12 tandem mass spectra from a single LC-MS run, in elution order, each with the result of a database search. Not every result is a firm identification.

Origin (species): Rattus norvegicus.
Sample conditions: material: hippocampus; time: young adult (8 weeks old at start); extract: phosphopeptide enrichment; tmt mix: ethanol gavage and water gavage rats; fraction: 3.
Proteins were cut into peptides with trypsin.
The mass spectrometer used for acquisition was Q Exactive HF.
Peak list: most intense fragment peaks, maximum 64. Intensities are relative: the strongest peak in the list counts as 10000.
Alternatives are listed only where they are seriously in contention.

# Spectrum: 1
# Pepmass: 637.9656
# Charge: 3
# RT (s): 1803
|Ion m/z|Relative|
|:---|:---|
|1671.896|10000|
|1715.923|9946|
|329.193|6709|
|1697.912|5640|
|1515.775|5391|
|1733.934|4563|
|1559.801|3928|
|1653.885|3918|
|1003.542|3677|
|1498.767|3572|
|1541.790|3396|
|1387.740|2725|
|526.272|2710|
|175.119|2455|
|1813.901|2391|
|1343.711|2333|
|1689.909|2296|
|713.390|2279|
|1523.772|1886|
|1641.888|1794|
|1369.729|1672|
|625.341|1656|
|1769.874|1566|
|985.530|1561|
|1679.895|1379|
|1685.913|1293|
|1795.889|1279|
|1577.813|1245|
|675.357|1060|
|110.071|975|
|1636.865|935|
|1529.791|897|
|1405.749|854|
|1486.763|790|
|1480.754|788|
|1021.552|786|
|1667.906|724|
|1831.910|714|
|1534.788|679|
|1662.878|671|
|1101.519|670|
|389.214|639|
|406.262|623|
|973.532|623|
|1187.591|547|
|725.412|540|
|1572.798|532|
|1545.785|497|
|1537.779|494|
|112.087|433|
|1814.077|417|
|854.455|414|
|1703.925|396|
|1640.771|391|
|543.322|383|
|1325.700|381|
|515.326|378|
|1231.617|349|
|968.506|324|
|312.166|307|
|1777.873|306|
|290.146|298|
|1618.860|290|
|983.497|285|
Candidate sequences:
* [+304.2071]-THTS[+79.9663]PPRAPSS[+79.9663]PGR (confidence 50%)
* [+304.2071]-THT[+79.9663]SPPRAPSS[+79.9663]PGR (confidence 25%)
* [+304.2071]-THTS[+79.9663]PPRAPS[+79.9663]SPGR (confidence 10%)
* another sequence or form (confidence 15%)
The fragments leave the site open.
Neutral mass: 1910.875 Da
Annotated peaks, assuming the first: 110.07 (H immonium) | 112.09 (R-NH3 immonium) | 175.12 (y1) | 312.17 (y3-NH3) | 329.19 (y3) | 406.26 (b1) | 515.33 (a2) | 543.32 (b2) | 713.39 (b4-H3PO4) | 1003.54 (y10-H3PO4) | 1101.52 (y10)

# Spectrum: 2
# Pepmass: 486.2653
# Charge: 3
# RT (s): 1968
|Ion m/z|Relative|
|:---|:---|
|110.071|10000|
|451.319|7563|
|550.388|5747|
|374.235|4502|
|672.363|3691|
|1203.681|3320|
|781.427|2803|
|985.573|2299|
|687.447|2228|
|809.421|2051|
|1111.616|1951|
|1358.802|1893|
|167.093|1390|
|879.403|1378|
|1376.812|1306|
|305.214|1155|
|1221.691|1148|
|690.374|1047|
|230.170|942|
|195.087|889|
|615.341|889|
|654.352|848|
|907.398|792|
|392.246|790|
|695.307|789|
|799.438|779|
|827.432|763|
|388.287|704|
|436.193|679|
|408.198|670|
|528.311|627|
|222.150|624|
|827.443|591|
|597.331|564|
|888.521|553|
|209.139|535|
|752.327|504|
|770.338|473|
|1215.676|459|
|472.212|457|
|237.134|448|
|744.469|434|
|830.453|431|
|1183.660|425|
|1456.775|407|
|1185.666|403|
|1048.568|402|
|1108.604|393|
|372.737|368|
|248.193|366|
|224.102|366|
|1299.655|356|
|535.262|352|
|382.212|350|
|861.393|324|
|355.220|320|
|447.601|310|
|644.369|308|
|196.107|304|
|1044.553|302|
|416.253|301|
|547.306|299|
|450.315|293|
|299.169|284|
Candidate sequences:
* [+304.2071]-S[+79.9663]PGSGHVK[+304.2071] (confidence 99%)
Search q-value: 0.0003
Neutral mass: 1455.774 Da
Annotated peaks: 110.07 (H immonium) | 167.09 (internal GH-CO) | 195.09 (internal GH) | 209.14 (internal HV-CO) | 237.13 (internal HV) | 305.21 (intact tag) | 372.74 (y4²⁺) | 416.25 (y5²⁺) | 436.19 (internal PGSGH) | 451.32 (y1) | 472.21 (b1) | 528.31 (b3-H3PO4) | 535.26 (internal PGSGHV) | 550.39 (y2) | 615.34 (b4-H3PO4) | 672.36 (b5-H3PO4) | 687.45 (y3) | 695.31 (b4-H2O) | 744.47 (y4) | 752.33 (b5-H2O) | 770.34 (b5) | 809.42 (b6-H3PO4) | 879.40 (a6) | 888.52 (y6) | 907.40 (b6) | 985.57 (y7) | 1456.78 (parent)

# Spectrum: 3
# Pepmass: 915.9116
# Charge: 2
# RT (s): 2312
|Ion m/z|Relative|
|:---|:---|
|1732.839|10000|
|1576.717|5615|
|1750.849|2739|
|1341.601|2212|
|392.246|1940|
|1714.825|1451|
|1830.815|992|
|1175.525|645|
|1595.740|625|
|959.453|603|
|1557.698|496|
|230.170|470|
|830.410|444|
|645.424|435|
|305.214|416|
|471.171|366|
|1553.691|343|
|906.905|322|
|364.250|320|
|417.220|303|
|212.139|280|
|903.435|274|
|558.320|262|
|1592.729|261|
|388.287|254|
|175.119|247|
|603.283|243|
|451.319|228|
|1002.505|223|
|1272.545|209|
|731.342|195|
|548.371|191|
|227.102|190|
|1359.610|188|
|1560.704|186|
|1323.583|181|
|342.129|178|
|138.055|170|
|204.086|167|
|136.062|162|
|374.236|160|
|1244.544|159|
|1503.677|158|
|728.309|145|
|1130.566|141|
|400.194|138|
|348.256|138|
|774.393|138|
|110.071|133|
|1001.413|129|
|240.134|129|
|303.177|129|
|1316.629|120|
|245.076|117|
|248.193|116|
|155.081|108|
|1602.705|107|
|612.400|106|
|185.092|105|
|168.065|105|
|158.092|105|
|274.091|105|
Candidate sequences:
* [+304.2071]-SPS[+79.9663]SEEVQGENAGR (confidence 90%)
* [+304.2071]-S[+79.9663]PSSEEVQGENAGR (confidence 10%)
The fragments leave the site open.
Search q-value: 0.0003
Neutral mass: 1829.809 Da
Annotated peaks, assuming the first: 158.09 (y1-NH3) | 175.12 (y1) | 303.18 (y3) | 305.21 (intact tag) | 364.25 (a1) | 392.25 (b1) | 400.19 (y4-NH3) | 417.22 (y4) | 558.32 (b3-H3PO4) | 603.28 (y6) | 731.34 (y7) | 774.39 (b5-H3PO4) | 830.41 (y8) | 903.44 (b6-H3PO4) | 906.91 (parent-H2O²⁺) | 959.45 (y9) | 1001.41 (b6) | 1002.51 (b7-H3PO4) | 1130.57 (b8-H3PO4) | 1175.53 (y11) | 1244.54 (y12-H3PO4) | 1316.63 (b10-H3PO4) | 1341.60 (y13-H3PO4) | 1830.82 (parent)

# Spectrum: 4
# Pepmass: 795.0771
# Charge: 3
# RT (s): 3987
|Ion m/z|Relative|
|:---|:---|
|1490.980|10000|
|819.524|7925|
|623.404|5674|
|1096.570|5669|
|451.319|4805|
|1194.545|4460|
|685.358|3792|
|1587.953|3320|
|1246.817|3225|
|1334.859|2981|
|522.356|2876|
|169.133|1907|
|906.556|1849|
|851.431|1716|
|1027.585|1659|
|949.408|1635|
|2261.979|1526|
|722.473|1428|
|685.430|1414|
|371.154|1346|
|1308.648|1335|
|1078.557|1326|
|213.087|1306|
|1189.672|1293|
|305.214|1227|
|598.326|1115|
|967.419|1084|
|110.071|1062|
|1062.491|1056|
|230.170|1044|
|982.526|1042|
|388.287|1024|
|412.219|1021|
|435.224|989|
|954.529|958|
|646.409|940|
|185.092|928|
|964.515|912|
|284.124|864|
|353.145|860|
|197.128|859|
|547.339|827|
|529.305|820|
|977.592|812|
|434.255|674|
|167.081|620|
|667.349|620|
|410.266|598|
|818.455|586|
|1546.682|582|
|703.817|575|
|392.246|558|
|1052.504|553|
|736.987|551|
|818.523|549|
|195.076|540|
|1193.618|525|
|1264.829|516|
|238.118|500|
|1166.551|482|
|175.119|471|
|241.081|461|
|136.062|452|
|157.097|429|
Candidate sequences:
* [+304.2071]-SHSS[+79.9663]PSLNPDASPVTAK[+304.2071] (confidence 55%)
* [+304.2071]-SHS[+79.9663]SPSLNPDASPVTAK[+304.2071] (confidence 40%)
The fragments leave the site open.
Neutral mass: 2382.209 Da
Annotated peaks, assuming the first: 110.07 (H immonium) | 157.10 (internal PS-CO) | 167.08 (internal PS-H2O) | 169.13 (internal PV-CO) | 185.09 (internal PS) | 197.13 (internal PV) | 213.09 (internal PD) | 284.12 (internal PDA) | 305.21 (intact tag) | 371.15 (internal PDAS) | 392.25 (b1) | 410.27 (y5²⁺) | 412.22 (internal PSLN) | 435.22 (b6-H3PO4²⁺) | 451.32 (y1) | 522.36 (y2) | 529.31 (b2) | 598.33 (b3-H2O) | 623.40 (y3) | 685.36 (b4-H3PO4) | 703.82 (b10²⁺) | 722.47 (y4) | 819.52 (y5) | 906.56 (y6) | 949.41 (b6-H2O) | 967.42 (b6) | 977.59 (y7) | 982.53 (b7-H3PO4) | 1062.49 (b7-H2O) | 1096.57 (b8-H3PO4) | 1166.55 (a8) | 1189.67 (y9) | 1193.62 (b9-H3PO4) | 1194.55 (b8) | 1308.65 (b10-H3PO4) | 1546.68 (b12-H2O)

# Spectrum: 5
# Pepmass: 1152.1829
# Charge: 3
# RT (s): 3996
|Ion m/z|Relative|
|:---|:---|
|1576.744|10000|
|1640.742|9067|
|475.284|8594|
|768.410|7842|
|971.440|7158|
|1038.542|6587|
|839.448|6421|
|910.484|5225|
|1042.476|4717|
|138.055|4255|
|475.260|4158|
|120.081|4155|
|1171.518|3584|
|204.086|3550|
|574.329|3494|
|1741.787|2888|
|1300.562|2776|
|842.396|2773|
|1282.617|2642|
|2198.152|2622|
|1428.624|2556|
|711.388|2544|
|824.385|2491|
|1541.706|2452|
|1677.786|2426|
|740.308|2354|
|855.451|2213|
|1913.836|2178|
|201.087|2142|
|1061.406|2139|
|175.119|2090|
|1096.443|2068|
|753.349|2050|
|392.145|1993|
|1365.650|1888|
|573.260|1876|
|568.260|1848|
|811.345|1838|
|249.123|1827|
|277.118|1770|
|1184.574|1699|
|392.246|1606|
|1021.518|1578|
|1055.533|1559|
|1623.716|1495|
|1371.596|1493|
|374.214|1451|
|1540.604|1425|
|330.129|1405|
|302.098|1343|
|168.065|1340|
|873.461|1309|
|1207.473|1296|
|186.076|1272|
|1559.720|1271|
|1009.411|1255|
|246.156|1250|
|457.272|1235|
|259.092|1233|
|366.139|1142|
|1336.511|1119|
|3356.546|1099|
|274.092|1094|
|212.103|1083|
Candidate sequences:
* [+304.2071]-ST[+79.9663]PTAEAEEAGIGDTPNM[+15.9949]EDQAAGHVTQAR (confidence 98%)
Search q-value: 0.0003
Neutral mass: 3453.527 Da
Annotated peaks: 175.12 (y1) | 201.09 (internal AE) | 212.10 (internal PN) | 246.16 (y2) | 259.09 (internal EE) | 330.13 (internal EAE) | 374.21 (y3) | 392.25 (b1) | 475.26 (y4) | 475.28 (b2-H3PO4) | 573.26 (b2) | 574.33 (y5) | 711.39 (y6) | 753.35 (b4-H2O) | 768.41 (y7) | 824.39 (b5-H2O) | 839.45 (y8) | 842.40 (b5) | 873.46 (b6-H3PO4) | 910.48 (y9) | 971.44 (b6) | 1021.52 (y10-NH3) | 1038.54 (y10) | 1042.48 (b7) | 1171.52 (b8) | 1282.62 (y12) | 1300.56 (b9) | 1365.65 (y13-CH4SO) | 1371.60 (b10) | 1428.62 (b11) | 1541.71 (b12) | 1576.74 (y15-CH4SO) | 1623.72 (y15-NH3) | 1640.74 (y15) | 1677.79 (y16-CH4SO) | 1741.79 (y16) | 1913.84 (y18)

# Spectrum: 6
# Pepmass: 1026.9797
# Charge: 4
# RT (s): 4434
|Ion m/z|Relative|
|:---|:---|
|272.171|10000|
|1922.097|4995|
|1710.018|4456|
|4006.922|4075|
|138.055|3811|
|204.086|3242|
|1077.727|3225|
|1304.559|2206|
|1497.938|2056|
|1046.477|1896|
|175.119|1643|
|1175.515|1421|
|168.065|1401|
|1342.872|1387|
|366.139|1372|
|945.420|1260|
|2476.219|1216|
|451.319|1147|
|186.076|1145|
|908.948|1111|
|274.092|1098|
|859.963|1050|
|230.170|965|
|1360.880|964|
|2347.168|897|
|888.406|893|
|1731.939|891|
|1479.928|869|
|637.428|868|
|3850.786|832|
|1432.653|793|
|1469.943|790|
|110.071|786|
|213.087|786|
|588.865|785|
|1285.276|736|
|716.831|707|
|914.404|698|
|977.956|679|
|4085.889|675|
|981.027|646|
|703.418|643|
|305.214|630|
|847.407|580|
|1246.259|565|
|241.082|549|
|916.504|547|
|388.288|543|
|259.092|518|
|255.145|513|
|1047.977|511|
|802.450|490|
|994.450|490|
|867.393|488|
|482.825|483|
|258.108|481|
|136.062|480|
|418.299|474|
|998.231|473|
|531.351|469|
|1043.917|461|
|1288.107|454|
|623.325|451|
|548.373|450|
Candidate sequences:
* [+304.2071]-K[+304.2071]VQIPVSHPDPDPVS[+79.9663]DNEDDSYDEDVHDPR (confidence 55%)
* [+304.2071]-K[+304.2071]VQIPVSHPDPDPVSDNEDDS[+79.9663]YDEDVHDPR (confidence 25%)
* [+304.2071]-K[+304.2071]VQIPVSHPDPDPVSDNEDDSY[+79.9663]DEDVHDPR (confidence 10%)
The fragments leave the site open.
Neutral mass: 4103.890 Da
Annotated peaks, assuming the first: 110.07 (H immonium) | 175.12 (y1) | 213.09 (internal PD) | 255.15 (y2-NH3) | 272.17 (y2) | 305.21 (intact tag) | 482.83 (b3²⁺) | 623.33 (y5) | 637.43 (b6²⁺) | 867.39 (y7) | 1077.73 (b4) | 1342.87 (b7-H2O) | 1360.88 (b7) | 1469.94 (a8) | 1479.93 (b8-H2O) | 1497.94 (b8) | 1710.02 (b10) | 1922.10 (b12)

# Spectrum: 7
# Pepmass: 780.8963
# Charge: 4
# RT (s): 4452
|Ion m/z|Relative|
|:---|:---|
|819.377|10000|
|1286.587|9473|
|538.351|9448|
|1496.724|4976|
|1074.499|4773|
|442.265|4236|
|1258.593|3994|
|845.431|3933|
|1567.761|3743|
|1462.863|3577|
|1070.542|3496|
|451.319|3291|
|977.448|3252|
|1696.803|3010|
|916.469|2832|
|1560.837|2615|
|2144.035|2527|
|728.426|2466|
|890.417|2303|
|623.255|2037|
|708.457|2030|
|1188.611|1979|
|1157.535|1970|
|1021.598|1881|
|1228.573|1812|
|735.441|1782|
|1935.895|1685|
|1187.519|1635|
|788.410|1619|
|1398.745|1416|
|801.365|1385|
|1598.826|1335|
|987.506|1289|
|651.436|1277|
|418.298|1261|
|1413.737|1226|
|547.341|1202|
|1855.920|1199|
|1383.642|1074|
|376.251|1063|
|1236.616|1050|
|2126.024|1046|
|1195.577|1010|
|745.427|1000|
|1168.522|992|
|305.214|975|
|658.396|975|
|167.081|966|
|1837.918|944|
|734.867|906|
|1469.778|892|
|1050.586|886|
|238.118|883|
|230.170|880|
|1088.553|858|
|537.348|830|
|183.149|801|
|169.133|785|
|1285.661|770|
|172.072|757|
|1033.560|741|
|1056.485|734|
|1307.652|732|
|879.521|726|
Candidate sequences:
* [+304.2071]-RQSS[+79.9663]PSC[+57.0215]VPIAETSSVGNGNGISK[+304.2071] (confidence 75%)
* [+304.2071]-RQS[+79.9663]SPSC[+57.0215]VPIAETSSVGNGNGISK[+304.2071] (confidence 10%)
* [+304.2071]-RQSSPS[+79.9663]C[+57.0215]VPIAETSSVGNGNGISK[+304.2071] (confidence 10%)
The fragments leave the site open.
Neutral mass: 3119.556 Da
Annotated peaks, assuming the first: 172.07 (internal GN) | 305.21 (intact tag) | 451.32 (y1) | 538.35 (y2) | 651.44 (y3) | 658.40 (b3-H2O) | 708.46 (y4) | 745.43 (b4-H3PO4) | 879.52 (y6) | 890.42 (b13-H2O²⁺) | 977.45 (b15-H2O²⁺) | 1033.56 (y8-NH3) | 1050.59 (y8) | 1187.52 (b7) | 1188.61 (b8-H3PO4) | 1258.59 (a8) | 1285.66 (b9-H3PO4) | 1286.59 (b8) | 1383.64 (b9) | 1398.75 (b10-H3PO4) | 1469.78 (b11-H3PO4) | 1496.72 (b10) | 1567.76 (b11) | 1598.83 (b12-H3PO4) | 1696.80 (b12)

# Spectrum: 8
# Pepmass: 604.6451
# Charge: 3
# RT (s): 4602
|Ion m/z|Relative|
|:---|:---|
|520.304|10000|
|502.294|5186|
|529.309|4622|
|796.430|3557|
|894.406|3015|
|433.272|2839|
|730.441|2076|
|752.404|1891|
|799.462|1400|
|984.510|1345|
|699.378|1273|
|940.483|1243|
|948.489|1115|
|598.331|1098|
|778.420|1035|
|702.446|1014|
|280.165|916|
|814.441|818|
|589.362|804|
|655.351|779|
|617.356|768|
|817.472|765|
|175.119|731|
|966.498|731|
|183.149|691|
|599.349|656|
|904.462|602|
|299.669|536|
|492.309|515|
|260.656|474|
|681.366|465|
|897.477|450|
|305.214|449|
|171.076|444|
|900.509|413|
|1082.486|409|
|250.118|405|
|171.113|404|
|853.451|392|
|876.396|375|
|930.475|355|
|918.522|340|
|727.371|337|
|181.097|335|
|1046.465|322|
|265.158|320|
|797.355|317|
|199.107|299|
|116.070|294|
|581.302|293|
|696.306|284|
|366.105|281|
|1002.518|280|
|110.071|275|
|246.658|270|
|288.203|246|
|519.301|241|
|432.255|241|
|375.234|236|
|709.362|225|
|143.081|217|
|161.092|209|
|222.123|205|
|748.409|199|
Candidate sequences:
* [+304.2071]-QSPISTPTS[+79.9663]PGSLR (confidence 99%)
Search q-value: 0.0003
Neutral mass: 1810.913 Da
Annotated peaks: 171.11 (internal TP-CO) | 175.12 (y1) | 181.10 (internal TP-H2O) | 199.11 (internal TP) | 265.16 (y5²⁺) | 288.20 (y2) | 299.67 (y6-H3PO4²⁺) | 305.21 (intact tag) | 366.11 (internal PTS[+79.9663]) | 375.23 (y3) | 432.26 (y4) | 433.27 (b1) | 492.31 (a2) | 502.29 (b2-H2O) | 520.30 (b2) | 529.31 (y5) | 589.36 (a3) | 598.33 (y6-H3PO4) | 599.35 (b3-H2O) | 617.36 (b3) | 696.31 (y6) | 699.38 (y7-H3PO4) | 702.45 (a4) | 730.44 (b4) | 796.43 (y8-H3PO4) | 797.36 (y7) | 799.46 (b5-H2O) | 817.47 (b5) | 876.40 (y8-H2O) | 894.41 (y8) | 897.48 (y9-H3PO4) | 900.51 (b6-H2O) | 918.52 (b6) | 984.51 (y10-H3PO4) | 1082.49 (y10)

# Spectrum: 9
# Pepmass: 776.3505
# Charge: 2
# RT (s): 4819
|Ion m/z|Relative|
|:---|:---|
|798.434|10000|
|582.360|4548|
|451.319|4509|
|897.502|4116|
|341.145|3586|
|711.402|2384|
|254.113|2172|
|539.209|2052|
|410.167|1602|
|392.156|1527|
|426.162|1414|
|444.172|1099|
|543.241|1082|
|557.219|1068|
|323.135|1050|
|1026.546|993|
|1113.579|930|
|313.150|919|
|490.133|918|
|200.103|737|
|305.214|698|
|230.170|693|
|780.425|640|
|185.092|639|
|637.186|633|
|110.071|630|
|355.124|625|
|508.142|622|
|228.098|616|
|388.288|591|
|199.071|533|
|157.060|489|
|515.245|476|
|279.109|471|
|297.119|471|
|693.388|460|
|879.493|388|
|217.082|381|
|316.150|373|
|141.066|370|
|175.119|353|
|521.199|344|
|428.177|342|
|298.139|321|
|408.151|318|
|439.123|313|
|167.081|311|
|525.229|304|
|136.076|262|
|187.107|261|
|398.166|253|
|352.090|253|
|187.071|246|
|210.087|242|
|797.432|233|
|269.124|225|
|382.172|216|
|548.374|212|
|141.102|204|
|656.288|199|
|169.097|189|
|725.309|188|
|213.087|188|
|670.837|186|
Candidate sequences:
* [+42.0106]-AAS[+79.9663]SSEVSEMK[+304.2071] (confidence 98%)
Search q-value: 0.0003
Neutral mass: 1550.686 Da
Annotated peaks: 167.08 (b2-H2O) | 169.10 (internal VS-H2O) | 185.09 (b2) | 187.11 (internal VS) | 199.07 (internal SE-H2O) | 217.08 (internal SE) | 254.11 (b3-H3PO4) | 298.14 (internal SEV-H2O) | 305.21 (intact tag) | 316.15 (internal SEV) | 341.15 (b4-H3PO4) | 352.09 (b3) | 428.18 (b5-H3PO4) | 439.12 (b4) | 451.32 (y1) | 508.14 (b5-H2O) | 557.22 (b6-H3PO4) | 582.36 (y2) | 637.19 (b6-H2O) | 656.29 (b7-H3PO4) | 670.84 (y10-H3PO4²⁺) | 693.39 (y3-H2O) | 711.40 (y3) | 780.43 (y4-H2O) | 798.43 (y4) | 879.49 (y5-H2O) | 897.50 (y5) | 1026.55 (y6) | 1113.58 (y7)

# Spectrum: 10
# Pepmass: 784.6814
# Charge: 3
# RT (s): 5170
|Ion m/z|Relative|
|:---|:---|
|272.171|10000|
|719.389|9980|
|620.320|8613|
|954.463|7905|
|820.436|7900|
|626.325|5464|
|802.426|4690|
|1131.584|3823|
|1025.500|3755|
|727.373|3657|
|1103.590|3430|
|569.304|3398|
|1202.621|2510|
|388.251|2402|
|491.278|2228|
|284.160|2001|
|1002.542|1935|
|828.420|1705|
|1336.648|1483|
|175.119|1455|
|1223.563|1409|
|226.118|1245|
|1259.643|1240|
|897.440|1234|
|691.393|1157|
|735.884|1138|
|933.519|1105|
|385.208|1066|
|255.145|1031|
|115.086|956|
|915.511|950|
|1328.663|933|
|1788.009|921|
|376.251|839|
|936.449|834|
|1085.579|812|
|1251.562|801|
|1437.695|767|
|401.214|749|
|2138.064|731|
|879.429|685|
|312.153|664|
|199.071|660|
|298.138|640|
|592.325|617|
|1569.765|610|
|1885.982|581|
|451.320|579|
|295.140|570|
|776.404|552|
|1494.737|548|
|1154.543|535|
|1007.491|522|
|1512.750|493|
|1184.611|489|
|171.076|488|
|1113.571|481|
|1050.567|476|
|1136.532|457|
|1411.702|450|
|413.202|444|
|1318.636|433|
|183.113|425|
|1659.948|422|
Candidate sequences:
* [+304.2071]-ADEVTLS[+79.9663]EAGS[+79.9663]TTGPAEPR (confidence 98%)
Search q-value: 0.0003
Neutral mass: 2351.022 Da
Annotated peaks: 175.12 (y1) | 226.12 (internal GPA) | 255.15 (y2-NH3) | 272.17 (y2) | 298.14 (internal PAE) | 376.25 (b1) | 401.21 (y3) | 491.28 (b2) | 569.30 (y5) | 592.33 (a3) | 620.32 (b3) | 626.33 (y6) | 691.39 (a4) | 719.39 (b4) | 727.37 (y7) | 802.43 (b5-H2O) | 820.44 (b5) | 828.42 (y8) | 897.44 (y9-H3PO4) | 915.51 (b6-H2O) | 933.52 (b6) | 954.46 (y10-H3PO4) | 1002.54 (b7-H3PO4) | 1025.50 (y11-H3PO4) | 1131.58 (b8-H3PO4) | 1154.54 (y12-H3PO4) | 1202.62 (b9-H3PO4) | 1259.64 (b10-H3PO4)

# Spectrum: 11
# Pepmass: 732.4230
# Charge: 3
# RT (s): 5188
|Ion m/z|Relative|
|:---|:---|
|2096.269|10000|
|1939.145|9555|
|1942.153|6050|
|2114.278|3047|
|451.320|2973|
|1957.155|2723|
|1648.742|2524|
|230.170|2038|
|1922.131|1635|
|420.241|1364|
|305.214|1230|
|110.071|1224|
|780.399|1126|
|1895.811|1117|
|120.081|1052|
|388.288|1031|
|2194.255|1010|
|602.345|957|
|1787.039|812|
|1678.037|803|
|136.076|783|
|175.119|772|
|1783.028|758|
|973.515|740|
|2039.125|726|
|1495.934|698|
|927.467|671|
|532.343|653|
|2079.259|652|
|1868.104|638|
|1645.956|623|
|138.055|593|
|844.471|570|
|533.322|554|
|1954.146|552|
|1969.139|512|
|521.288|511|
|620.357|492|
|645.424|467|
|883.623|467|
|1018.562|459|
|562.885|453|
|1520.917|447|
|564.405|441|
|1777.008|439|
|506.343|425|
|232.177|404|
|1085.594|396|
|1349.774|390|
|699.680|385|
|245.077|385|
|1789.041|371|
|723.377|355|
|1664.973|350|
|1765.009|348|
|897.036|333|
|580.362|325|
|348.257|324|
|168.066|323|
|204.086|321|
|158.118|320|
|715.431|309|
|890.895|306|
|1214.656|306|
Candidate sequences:
* [+304.2071]-DLS[+79.9663]LEEIQK[+304.2071]K[+304.2071] (confidence 90%)
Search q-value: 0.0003
Neutral mass: 2194.247 Da
Annotated peaks: 305.21 (intact tag) | 420.24 (b1) | 451.32 (y1) | 506.34 (y3²⁺) | 533.32 (b2) | 562.89 (y4²⁺) | 602.35 (b3-H3PO4) | 715.43 (b4-H3PO4) | 844.47 (b5-H3PO4) | 883.62 (y2) | 973.52 (b6-H3PO4) | 1214.66 (b8-H3PO4) | 1495.93 (y7) | 1678.04 (y9-H3PO4)

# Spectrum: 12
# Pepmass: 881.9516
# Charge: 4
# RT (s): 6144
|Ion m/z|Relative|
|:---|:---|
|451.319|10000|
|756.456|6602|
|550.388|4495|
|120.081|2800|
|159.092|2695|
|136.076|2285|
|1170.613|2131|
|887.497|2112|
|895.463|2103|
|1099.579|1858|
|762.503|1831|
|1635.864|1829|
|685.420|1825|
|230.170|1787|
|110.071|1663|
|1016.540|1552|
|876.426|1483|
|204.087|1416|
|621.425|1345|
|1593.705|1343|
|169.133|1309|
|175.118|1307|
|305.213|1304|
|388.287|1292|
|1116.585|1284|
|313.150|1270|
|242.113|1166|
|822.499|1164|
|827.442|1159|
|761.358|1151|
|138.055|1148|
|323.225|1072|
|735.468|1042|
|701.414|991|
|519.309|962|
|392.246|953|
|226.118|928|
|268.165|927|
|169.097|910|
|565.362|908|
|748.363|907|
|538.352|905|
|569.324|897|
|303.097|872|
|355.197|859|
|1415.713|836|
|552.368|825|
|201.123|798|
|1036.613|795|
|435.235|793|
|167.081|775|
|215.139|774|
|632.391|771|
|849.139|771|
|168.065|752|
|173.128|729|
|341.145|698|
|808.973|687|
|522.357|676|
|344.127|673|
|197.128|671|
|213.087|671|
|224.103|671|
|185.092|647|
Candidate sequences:
* [+304.2071]-SPPVAMETASTGVAAVPDALDHS[+79.9663]SSPTLK[+304.2071] (confidence 70%)
* [+304.2071]-SPPVAMETASTGVAAVPDALDHSSS[+79.9663]PTLK[+304.2071] (confidence 15%)
* another sequence or form (confidence 15%)
The fragments leave the site open.
Neutral mass: 3523.777 Da
Annotated peaks, assuming the first: 110.07 (H immonium) | 268.17 (internal PVA) | 305.21 (intact tag) | 392.25 (b1) | 451.32 (y1) | 685.42 (b4) | 756.46 (b5) | 762.50 (y4) | 827.44 (y13-H3PO4²⁺) | 876.43 (y13²⁺) | 887.50 (b6) | 1016.54 (b7) | 1099.58 (b8-H2O) | 1170.61 (b9-H2O) | 1415.71 (b12-H2O)